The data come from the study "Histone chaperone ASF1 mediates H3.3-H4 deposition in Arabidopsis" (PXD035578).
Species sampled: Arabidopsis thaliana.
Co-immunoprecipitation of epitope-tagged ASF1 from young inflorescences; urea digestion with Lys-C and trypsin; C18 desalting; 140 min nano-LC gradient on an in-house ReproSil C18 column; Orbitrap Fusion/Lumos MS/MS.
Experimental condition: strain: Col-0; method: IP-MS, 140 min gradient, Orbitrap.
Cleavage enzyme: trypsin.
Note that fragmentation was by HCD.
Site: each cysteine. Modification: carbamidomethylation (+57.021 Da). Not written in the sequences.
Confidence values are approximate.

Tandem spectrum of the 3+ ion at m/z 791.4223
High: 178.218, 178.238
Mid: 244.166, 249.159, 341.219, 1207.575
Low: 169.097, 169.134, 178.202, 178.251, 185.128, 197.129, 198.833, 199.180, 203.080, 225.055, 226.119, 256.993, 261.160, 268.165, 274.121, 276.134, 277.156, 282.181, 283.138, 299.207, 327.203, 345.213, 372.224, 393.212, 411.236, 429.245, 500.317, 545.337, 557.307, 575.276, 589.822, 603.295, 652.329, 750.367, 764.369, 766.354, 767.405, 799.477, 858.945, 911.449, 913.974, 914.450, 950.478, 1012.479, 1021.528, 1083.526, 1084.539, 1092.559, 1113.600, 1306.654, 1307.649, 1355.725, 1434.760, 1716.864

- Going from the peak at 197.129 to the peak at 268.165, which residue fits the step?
  It works out to 71.036, which fits alanine (A) (residue mass 71.037).

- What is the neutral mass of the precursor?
  The calculation (m/z − 1.00728) × 3 returns 2371.245 Da.

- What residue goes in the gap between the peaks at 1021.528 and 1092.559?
  Observed 71.031, residue mass 71.037, matched to alanine (A).

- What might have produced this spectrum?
  1. VPALFQPANKVDAASLFEETPK [99%]

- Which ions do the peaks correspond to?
  244.17 y2; 1207.58 y11; 557.31 int(PALFQ); 282.18 int(PAL); 750.37 y6; 858.95 y16^2; 1307.65 y12 13C; 950.48 y8; 1306.65 y12; 1021.53 y9; 169.13 a2; 1092.56 y10; 1434.76 y13; 1716.86 y16; 914.45 y17-NH3^2; 411.24 int(PANK); 913.97 y17-H2O^2; 603.30 y5; 197.13 b2; 283.14 int(PAN); 327.20 y3-H2O; 345.21 y3; 268.17 b3

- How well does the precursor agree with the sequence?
  We calculate m/z 791.4214, so the error is +1.1 ppm.

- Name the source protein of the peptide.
  DUF7081 domain-containing protein (At3g22520, A0A5S9XF08), residues 192 to 213 (other genes whose proteins hold it: 2).